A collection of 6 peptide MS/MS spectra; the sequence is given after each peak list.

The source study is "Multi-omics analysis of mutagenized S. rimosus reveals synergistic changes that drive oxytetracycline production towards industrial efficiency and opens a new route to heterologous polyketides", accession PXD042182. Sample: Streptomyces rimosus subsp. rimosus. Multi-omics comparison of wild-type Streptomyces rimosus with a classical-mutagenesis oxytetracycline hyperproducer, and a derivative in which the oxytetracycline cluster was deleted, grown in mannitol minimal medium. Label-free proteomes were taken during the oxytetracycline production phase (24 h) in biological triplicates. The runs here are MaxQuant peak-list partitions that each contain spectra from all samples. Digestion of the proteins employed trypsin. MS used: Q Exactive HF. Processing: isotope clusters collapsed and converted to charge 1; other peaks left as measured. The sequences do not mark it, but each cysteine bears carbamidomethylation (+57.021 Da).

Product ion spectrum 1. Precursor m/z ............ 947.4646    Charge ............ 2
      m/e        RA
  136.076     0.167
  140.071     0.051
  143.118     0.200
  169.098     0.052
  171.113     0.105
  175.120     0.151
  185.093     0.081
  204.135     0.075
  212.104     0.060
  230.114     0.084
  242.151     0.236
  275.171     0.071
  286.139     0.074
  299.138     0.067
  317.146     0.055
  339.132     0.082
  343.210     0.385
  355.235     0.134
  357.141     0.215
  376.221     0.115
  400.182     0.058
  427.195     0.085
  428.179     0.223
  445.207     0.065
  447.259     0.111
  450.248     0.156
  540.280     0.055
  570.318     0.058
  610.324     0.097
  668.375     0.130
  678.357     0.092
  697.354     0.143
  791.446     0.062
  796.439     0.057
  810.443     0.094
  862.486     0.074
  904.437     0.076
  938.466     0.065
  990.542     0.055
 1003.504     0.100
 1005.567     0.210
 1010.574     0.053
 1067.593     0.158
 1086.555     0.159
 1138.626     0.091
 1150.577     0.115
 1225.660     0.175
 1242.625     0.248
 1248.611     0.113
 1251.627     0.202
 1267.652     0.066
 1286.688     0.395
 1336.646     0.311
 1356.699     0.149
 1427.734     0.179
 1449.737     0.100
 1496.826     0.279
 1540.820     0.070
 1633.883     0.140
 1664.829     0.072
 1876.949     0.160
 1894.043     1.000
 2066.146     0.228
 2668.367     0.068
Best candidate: QTSGAISYFELSYATAGK
Certainty: 99%
Calculated monoisotopic mass: 1892.9156 Da; Bonds covered: 12 of 17; Protein: Phosphate-binding protein (pstS1, A0ABY3Z5U7)
Fragment ions: 136.076 (Imm-Y); 204.135 (y2); 212.104 (b2-H2O); 230.114 (b2); 242.151 (int GAI); 275.171 (y3); 299.138 (b3-H2O); 317.146 (b3); 357.141 (b4-NH3); 376.221 (y4); 427.195 (b5-H2O); 428.179 (b5-NH3); 445.207 (b5); 447.259 (y5); 540.280 (b6-H2O); 610.324 (y6); 697.354 (y7); 810.443 (y8); 938.466 (precursor-H2O++); 1086.555 (y10); 1336.646 (y12); 1449.737 (y13); 1664.829 (y16)

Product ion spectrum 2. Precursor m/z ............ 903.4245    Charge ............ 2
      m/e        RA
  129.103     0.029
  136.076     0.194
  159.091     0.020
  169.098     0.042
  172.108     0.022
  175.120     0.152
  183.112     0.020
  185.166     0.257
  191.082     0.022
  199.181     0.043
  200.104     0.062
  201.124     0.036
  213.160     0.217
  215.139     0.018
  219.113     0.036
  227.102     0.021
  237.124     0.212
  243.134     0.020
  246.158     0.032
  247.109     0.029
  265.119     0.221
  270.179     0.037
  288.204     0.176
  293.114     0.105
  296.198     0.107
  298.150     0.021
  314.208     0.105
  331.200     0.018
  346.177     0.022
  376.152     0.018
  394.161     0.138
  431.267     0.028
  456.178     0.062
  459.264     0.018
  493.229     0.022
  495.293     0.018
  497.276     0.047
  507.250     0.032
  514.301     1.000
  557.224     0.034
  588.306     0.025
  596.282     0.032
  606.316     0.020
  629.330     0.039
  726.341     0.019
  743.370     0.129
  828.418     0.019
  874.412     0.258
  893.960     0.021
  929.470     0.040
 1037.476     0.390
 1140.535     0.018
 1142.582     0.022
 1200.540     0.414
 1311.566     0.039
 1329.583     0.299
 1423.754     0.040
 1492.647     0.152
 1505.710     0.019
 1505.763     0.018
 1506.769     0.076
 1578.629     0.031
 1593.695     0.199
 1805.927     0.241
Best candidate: LVTYEYYMNDPEIR
Certainty: 99%
Calculated monoisotopic mass: 1804.8342 Da; Bonds covered: 11 of 13; Protein: protein acetyllysine N-acetyltransferase (cobB2, A0ABY3YWA5)
Fragment ions: 136.076 (Imm-Y); 175.120 (y1); 183.112 (int VT-H2O); 185.166 (a2); 201.124 (int VT); 213.160 (b2); 215.139 (int EI-CO); 227.102 (int PE); 237.124 (int TY-CO); 243.134 (int EI); 247.109 (int TY-H2O); 265.119 (int TY); 288.204 (y2); 293.114 (int YE); 296.198 (b3-H2O); 314.208 (b3); 376.152 (int TYE-H2O); 394.161 (int TYE); 456.178 (int YEY); 459.264 (b4-H2O); 493.229 (int VTYE); 497.276 (y4-NH3); 514.301 (y4); 557.224 (int TYEY); 588.306 (b5-H2O); 606.316 (b5); 629.330 (y5); 726.341 (y6-NH3); 743.370 (y6); 874.412 (y7); 1037.476 (y8); 1200.540 (y9); 1311.566 (y10-H2O); 1329.583 (y10); 1492.647 (y11); 1593.695 (y12)

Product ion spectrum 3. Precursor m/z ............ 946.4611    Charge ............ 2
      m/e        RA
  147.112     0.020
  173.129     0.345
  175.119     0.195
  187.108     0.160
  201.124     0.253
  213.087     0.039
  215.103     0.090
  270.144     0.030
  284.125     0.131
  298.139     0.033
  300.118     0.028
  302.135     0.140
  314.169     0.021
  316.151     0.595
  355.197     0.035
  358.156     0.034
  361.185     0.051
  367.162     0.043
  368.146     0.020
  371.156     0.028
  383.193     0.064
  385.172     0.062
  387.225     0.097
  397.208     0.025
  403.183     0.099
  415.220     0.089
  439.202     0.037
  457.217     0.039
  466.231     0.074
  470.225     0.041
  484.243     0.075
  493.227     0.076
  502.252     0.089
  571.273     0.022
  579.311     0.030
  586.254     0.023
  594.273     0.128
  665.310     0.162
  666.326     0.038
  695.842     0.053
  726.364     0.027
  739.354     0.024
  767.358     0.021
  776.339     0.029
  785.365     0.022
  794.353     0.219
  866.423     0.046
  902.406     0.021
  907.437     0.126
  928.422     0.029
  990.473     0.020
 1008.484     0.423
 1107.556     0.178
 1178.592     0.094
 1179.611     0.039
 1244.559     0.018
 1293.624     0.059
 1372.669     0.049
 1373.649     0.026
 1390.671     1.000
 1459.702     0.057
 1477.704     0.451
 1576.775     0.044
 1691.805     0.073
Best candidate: TVDVSPDAVTIEATGSSDK
Certainty: 99%
Calculated monoisotopic mass: 1890.9058 Da; Bonds covered: 14 of 18; Protein: Acetolactate synthase small subunit (ilvH, A0ABY3YXL2)
Fragment ions: 147.112 (y1); 173.129 (a2); 187.108 (int VS); 201.124 (b2); 213.087 (int PD); 215.103 (int VD); 284.125 (int PDA); 298.139 (b3-H2O); 300.118 (int SPD); 302.135 (int DVS); 314.169 (int VDV); 316.151 (b3); 371.156 (int SPDA); 383.193 (int PDAV); 387.225 (a4); 397.208 (b4-H2O); 415.220 (b4); 484.243 (b5-H2O); 493.227 (y5); 502.252 (b5); 594.273 (y6); 665.310 (y7); 695.842 (y14++); 739.354 (y15++); 767.358 (b8-H2O); 776.339 (y8-H2O); 785.365 (b8); 794.353 (y8); 866.423 (b9-H2O); 907.437 (y9); 990.473 (y10-H2O); 1008.484 (y10); 1107.556 (y11); 1178.592 (y12); 1293.624 (y13); 1372.669 (y14-H2O); 1373.649 (y14-NH3); 1390.671 (y14); 1459.702 (y15-H2O); 1477.704 (y15); 1576.775 (y16); 1691.805 (y17)

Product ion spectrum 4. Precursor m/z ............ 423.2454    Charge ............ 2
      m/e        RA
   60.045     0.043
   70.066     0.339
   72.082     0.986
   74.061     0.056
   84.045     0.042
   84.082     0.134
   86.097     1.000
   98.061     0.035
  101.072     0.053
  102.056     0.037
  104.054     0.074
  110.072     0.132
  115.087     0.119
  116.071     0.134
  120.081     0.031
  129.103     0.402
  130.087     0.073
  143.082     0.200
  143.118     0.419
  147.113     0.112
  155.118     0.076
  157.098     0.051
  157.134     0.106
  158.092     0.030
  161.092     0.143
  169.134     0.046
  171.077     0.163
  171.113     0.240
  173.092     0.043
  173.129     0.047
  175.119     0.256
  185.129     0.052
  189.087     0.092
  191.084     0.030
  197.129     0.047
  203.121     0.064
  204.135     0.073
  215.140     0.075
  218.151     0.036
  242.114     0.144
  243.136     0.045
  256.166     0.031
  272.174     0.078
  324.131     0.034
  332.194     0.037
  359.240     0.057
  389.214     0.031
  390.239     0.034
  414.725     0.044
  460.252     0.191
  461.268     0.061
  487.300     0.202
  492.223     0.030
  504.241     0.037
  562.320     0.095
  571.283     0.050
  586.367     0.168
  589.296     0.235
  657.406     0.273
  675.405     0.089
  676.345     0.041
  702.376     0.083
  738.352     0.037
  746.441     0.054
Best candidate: STAVQALR
Certainty: 99%
Calculated monoisotopic mass: 844.4767 Da; Bonds covered: 5 of 7; Protein: Lysine--tRNA ligase (lysX1, A0ABY3YUJ0)
Fragment ions: 60.045 (a1); 72.082 (Imm-V); 74.061 (Imm-T); 84.045 (Imm-Q-NH3); 86.097 (Imm-L/I); 101.072 (Imm-Q); 143.118 (int AV-CO); 157.134 (int AL-CO); 158.092 (y1-NH3); 161.092 (a2); 171.077 (b2-H2O); 171.113 (int AV); 173.092 (int TA); 175.119 (y1); 185.129 (int AL); 189.087 (b2); 242.114 (b3-H2O); 359.240 (y3); 487.300 (y4); 586.367 (y5); 657.406 (y6)

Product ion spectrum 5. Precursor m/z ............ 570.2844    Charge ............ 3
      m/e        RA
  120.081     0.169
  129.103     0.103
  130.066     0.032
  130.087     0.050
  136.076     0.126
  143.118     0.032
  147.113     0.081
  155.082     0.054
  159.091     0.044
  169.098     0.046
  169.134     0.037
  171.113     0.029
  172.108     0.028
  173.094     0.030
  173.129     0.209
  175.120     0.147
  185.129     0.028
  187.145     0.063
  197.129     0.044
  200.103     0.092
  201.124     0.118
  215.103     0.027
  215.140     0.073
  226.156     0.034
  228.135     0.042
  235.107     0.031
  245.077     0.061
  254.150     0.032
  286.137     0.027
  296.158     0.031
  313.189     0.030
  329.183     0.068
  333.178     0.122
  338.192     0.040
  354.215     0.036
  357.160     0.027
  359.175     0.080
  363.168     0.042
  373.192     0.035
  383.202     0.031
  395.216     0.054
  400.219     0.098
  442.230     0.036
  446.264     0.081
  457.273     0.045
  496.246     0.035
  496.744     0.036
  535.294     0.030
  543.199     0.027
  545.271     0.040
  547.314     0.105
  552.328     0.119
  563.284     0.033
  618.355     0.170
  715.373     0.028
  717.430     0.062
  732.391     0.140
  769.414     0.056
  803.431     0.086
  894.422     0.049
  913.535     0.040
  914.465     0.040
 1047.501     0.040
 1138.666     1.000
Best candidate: TVQAYVDEANATLGEK
Certainty: 99%
Calculated monoisotopic mass: 1707.8315 Da; Bonds covered: 12 of 15; Protein: Elongation factor Ts (tsf, A0ABY3YYW5)
Fragment ions: 129.103 (y1-H2O); 130.066 (y2-NH3++); 130.087 (y1-NH3); 136.076 (Imm-Y); 147.113 (y1); 173.129 (a2); 201.124 (b2); 329.183 (b3); 333.178 (y3); 363.168 (int QAY); 400.219 (b4); 446.264 (y4); 545.271 (b5-H2O); 547.314 (y5); 563.284 (b5); 618.355 (y6); 715.373 (y7-NH3); 732.391 (y7); 803.431 (y8); 914.465 (y9-H2O); 1047.501 (y10)

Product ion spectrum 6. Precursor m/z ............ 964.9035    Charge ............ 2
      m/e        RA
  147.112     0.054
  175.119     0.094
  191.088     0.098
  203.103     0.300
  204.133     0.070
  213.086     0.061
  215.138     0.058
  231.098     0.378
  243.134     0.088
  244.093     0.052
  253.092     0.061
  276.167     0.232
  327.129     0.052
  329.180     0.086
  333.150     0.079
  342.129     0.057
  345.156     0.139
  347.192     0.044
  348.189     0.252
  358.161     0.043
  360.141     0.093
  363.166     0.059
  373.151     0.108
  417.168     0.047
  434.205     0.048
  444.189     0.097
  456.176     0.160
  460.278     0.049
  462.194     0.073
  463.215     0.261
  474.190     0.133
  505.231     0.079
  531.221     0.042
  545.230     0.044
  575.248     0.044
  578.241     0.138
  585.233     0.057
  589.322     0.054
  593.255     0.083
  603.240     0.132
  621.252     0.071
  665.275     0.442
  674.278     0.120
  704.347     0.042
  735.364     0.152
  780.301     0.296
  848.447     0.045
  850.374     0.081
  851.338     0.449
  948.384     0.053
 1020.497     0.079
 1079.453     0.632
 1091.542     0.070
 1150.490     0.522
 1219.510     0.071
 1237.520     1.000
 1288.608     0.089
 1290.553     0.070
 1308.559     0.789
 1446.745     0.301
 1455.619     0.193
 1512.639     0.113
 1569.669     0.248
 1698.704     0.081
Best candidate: TEEGGFASALDADSDDGSGK
Certainty: 99%
Calculated monoisotopic mass: 1927.7919 Da; Bonds covered: 16 of 19; Protein: Spermatogenesis-associated protein 20-like TRX domain-containing protein (SRIMR7_14525, A0ABY3Z4G8)
Fragment ions: 147.112 (y1); 203.103 (a2); 204.133 (y2); 213.086 (b2-H2O); 231.098 (b2); 244.093 (int EGG); 342.129 (b3-H2O); 348.189 (y4); 360.141 (b3); 363.166 (int GFAS); 456.176 (b5-H2O); 463.215 (y5); 531.221 (y11-H2O++); 578.241 (y6); 593.255 (a6); 603.240 (b6-H2O); 621.252 (b6); 665.275 (y7); 674.278 (b7-H2O); 780.301 (y8); 851.338 (y9); 1079.453 (y11); 1150.490 (y12); 1219.510 (y13-H2O); 1237.520 (y13); 1290.553 (y14-H2O); 1308.559 (y14); 1455.619 (y15); 1512.639 (y16); 1569.669 (y17); 1698.704 (y18)